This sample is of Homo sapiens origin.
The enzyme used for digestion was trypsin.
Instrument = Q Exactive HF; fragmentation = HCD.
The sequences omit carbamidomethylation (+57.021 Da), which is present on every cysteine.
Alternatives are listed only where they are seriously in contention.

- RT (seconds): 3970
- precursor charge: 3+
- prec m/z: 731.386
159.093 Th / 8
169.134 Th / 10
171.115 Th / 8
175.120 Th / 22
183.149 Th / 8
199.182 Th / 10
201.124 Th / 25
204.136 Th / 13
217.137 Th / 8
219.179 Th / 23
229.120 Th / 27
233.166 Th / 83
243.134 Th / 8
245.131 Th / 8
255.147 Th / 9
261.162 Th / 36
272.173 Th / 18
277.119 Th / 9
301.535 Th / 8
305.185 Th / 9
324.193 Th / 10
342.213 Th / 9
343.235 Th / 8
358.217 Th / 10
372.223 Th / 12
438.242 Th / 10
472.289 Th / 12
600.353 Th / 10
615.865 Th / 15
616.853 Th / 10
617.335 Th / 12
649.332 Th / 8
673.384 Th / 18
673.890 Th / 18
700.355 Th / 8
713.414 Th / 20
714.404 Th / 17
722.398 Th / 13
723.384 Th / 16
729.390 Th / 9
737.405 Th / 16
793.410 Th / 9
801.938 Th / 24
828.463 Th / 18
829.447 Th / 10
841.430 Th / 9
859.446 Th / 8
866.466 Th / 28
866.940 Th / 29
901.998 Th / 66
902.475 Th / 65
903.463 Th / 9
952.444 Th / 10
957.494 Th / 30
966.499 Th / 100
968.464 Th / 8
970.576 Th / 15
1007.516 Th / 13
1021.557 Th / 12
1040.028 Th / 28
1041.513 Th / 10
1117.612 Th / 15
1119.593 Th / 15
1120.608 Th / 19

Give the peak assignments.
y1 (175.120), y2 (272.173), y4 (472.289), y5 (600.353), y7 (828.463), y8 (970.576), y10++ (615.865), y11++ (673.384), y12++ (737.405), y13++ (801.938), y14++ (866.466), y16++ (966.499), y17++ (1040.028), b2 (261.162), y2-NH3 (255.147), y13-NH3++ (793.410), y16-H2O++ (957.494), a2 (233.166), internal SL (201.124), internal DL (229.120), internal FE (277.119), y11++ isotope (673.890)

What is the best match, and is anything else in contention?
LFEAEEQDLFK(+14.02)DIQSLPR
Match probability: 90%

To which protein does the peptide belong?
EH domain-containing protein 1 (EHD1, Q9H4M9), residues 270 to 287.

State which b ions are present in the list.
b2.

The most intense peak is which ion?
m/z 966.499 is y16++: the last 16 residues (EAEEQDLFKDIQSLPR), charge 2+.

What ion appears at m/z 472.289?
m/z 472.289 is labelled y4, which refers to the last 4 residues (SLPR), charge 1+.